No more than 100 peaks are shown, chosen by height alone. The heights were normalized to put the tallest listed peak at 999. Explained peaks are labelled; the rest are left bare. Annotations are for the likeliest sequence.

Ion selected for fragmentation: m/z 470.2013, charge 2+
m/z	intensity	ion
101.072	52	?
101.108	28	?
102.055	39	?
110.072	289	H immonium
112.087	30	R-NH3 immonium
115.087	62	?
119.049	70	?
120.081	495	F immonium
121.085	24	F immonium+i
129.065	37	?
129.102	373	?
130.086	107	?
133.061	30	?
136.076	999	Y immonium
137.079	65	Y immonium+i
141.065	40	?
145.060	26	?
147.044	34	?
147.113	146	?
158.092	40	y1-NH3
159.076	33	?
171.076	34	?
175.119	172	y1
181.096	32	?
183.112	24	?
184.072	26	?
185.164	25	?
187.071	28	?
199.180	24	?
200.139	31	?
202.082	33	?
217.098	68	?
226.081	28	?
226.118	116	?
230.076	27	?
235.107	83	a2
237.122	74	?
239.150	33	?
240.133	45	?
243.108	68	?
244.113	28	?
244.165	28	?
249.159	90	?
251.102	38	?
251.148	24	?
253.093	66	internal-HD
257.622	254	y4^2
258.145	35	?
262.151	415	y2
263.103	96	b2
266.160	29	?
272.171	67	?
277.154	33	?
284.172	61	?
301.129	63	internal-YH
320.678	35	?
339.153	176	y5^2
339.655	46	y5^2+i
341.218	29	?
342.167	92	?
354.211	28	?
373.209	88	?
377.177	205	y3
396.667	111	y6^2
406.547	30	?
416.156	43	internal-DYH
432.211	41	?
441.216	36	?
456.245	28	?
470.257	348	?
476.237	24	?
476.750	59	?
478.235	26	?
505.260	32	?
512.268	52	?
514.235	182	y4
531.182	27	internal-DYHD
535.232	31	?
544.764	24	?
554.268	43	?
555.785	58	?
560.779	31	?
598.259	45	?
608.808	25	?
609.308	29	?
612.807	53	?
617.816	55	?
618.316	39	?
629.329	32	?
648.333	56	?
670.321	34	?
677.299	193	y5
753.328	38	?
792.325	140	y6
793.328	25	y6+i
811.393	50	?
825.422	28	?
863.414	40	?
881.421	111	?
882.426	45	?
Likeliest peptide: FDYHDSR
Probability correct: 0.99
Modifications: none
Monoisotopic mass: 938.3882 Da
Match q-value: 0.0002
Protein: Cytochrome P450 2J6 (Cyp2j6, O54750)
Protein positions: 201-207
Species: Mus musculus

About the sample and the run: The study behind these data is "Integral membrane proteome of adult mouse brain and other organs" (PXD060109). The sample material stems from Mus musculus. Recorded for this sample: genotype: wild type; material: intestine; extract: integral membrane fraction (carbonate-extracted); time: adult. enzyme=trypsin.